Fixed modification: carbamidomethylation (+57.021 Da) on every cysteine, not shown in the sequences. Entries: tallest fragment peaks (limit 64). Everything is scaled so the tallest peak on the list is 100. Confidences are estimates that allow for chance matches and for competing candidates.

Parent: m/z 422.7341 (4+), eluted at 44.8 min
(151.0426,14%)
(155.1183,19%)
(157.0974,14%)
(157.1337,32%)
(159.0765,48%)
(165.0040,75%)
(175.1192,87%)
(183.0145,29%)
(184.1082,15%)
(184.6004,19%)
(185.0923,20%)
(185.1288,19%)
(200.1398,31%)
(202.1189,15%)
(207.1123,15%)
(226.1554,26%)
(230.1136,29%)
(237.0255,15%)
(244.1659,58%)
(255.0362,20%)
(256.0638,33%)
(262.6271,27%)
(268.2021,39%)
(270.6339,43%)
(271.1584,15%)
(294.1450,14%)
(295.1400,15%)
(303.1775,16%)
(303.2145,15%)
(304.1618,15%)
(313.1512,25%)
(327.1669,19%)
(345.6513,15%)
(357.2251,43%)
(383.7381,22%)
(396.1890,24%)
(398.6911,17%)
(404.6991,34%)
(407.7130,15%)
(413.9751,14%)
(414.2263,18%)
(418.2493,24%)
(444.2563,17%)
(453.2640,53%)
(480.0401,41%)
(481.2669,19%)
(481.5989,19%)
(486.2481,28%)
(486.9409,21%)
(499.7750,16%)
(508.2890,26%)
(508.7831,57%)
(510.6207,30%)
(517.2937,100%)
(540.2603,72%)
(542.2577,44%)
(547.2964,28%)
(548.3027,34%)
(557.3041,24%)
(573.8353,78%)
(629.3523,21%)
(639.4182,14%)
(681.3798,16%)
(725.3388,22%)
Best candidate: SAAPSQLQGNSFKKPK (0.90)
Formula: C74H122N22O23
Theoretical neutral mass: 1686.9053 Da
Mass error: +1.2 ppm
Explained intensity: 38%
Protein: DNA repair and recombination protein RAD54B (RAD54B, Q9Y620)
Species: Homo sapiens
Observed mass: 1686.907 Da
Identified fragments:
- b2, 159.0765
- a3, 202.1189
- y2-H2O, 226.1554
- b3, 230.1136
- y2, 244.1659
- internal PSQ-H2O, 295.1400
- internal PSQ, 313.1512
- b4, 327.1669
- b5-H2O, 396.1890
- y8-H2O 2+, 444.2563
- y8 2+, 453.2640
- y13 3+, 486.9409
- y9-H2O 2+, 508.2890
- y9-NH3 2+, 508.7831
- y14 3+, 510.6207
- y9 2+, 517.2937
- b6, 542.2577
- y10 2+, 573.8353
- y11-NH3 2+, 629.3523
- y12 2+, 681.3798

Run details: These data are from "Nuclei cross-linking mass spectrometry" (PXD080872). The sample derives from Homo sapiens. Recorded for this sample: run type: fraction series; strain: HEK293; material: isolated nuclei; treatment: cross-linked with Azide-A-DSBSO; dose: 4 mM; extract: DBCO-enriched cross-linked peptides. Proteins were proteolysed with trypsin. Run on Orbitrap Exploris 480, fragmented with HCD.